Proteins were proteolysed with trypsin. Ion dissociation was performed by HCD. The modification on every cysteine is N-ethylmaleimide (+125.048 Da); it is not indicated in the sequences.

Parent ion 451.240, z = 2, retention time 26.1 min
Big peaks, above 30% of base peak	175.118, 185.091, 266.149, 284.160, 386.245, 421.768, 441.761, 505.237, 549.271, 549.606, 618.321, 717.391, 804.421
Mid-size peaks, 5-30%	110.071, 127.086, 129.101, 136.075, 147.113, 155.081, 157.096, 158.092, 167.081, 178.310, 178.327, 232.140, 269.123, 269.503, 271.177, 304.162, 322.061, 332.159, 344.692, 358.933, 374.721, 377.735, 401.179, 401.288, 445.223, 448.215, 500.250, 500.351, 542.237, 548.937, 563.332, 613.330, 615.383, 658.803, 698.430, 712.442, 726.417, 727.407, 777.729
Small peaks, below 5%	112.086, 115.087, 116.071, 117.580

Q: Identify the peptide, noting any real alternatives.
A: PSVLGSEGR
Match confidence: 0.99
Close rivals: nothing close

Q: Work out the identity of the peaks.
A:
  112.086 imm. R-NH3
  157.096 a2
  158.092 y1-NH3
  167.081 b2-H2O
  175.118 y1
  185.091 b2
  232.140 y2
  266.149 b3-H2O
  284.160 b3
  448.215 y4
  505.237 y5
  618.321 y6
  717.391 y7
  804.421 y8

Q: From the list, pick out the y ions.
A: y1, y2, y4, y5, y6, y7 and y8.

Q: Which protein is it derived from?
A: RHTO0S05e05732g1_1 (RHTO0S_05e05732g, A0A061B0V5, Rhodotorula toruloides), residues 767 to 775; the same sequence is also encoded elsewhere (other genes: 2).